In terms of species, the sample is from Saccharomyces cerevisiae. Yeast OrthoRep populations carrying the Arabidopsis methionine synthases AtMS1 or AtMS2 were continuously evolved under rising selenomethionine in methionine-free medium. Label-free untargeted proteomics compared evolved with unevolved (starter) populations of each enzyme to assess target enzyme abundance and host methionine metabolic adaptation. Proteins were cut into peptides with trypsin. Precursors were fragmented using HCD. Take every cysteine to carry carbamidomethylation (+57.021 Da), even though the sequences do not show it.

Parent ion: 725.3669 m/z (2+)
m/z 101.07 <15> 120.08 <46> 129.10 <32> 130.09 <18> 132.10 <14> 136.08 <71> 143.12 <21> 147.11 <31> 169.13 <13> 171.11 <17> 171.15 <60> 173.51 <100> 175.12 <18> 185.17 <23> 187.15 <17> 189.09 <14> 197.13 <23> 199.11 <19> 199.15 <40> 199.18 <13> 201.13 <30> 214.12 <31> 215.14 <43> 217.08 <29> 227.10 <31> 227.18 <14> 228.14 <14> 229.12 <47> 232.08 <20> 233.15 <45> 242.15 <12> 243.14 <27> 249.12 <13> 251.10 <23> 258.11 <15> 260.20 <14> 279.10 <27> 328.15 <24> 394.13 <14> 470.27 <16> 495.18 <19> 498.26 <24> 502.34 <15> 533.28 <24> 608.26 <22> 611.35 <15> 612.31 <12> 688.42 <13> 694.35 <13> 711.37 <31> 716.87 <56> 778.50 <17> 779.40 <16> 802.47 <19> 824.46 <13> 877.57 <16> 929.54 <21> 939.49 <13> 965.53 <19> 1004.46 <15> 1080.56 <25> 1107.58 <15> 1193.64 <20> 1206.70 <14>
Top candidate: VNPETGIIDYDTL [high, 99%]
PTMs: none | Cleavages seen: 6 of 12 | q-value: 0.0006 | Organism: Saccharomyces cerevisiae | Observed mass: 1448.719 Da | Residues the ladder does not order: V1-N2, P3-I7, Y10-D11
Ions assigned: 132.10 is y1 +L; 233.15 is y2 +T; 214.12 is b2 +VN; 711.37 is b7; 824.46 is b8 +I; 939.49 is b9 +D; 215.14 is y2-H2O; 608.26 is y5-H2O; 694.35 is b7-NH3; 136.08 is imm Y